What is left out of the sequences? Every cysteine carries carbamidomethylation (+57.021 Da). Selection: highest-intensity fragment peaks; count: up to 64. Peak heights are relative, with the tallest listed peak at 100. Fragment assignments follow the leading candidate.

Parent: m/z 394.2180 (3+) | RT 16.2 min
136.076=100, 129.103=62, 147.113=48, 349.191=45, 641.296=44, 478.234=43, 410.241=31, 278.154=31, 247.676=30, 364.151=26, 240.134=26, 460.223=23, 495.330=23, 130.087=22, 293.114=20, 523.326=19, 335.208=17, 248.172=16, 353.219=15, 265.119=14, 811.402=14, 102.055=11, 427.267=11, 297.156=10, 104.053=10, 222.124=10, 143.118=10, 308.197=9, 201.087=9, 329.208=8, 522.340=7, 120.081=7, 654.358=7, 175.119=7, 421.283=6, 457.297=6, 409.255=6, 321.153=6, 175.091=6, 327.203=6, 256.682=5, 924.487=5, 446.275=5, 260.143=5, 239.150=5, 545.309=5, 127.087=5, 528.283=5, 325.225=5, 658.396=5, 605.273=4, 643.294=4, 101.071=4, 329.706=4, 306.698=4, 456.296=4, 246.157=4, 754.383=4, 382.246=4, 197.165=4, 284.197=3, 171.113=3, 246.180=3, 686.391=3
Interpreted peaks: 147.113 (y1 +K) | 278.154 (y2 +M) | 349.191 (y3 +A) | 478.234 (y4 +E) | 641.296 (y5 +Y) | 321.153 (y5++) | 754.383 (y6 +I) | 811.402 (y7 +G) | 924.487 (y8 +L) | 427.267 (b4) | 129.103 (y1-H2O) | 130.087 (y1-NH3) | 260.143 (y2-H2O) | 460.223 (y4-H2O) | 239.150 (b2-H2O) | 240.134 (b2-NH3) | 353.219 (b3-NH3) | 409.255 (b4-H2O) | 410.241 (b4-NH3) | 522.340 (b5-H2O) | 523.326 (b5-NH3) | 686.391 (b6-NH3) | 101.071 (a1) | 143.118 (internal LG-CO) | 171.113 (internal LG) | 201.087 (internal EA) | 265.119 (internal YE-CO) | 284.197 (internal LGI) | 293.114 (internal YE) | 364.151 (internal YEA) | 102.055 (immonium E) | 104.053 (immonium M) | 136.076 (immonium Y)
Leading candidate: QKLGIYEAMK
Match confidence: 99%
Mods: none; Molecular formula: C53H89N13O15S; Cleavages seen: 8 of 9; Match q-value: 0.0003; Protein's organism: Mus musculus

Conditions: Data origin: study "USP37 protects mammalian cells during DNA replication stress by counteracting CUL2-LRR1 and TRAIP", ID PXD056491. The biological source of the sample is Mus musculus. Conditions of this sample: strain: mouse embryonic stem cells; material: cells; extract: IgG pull-down (TAP tag). Digest: trypsin. Note that the instrument was Q Exactive.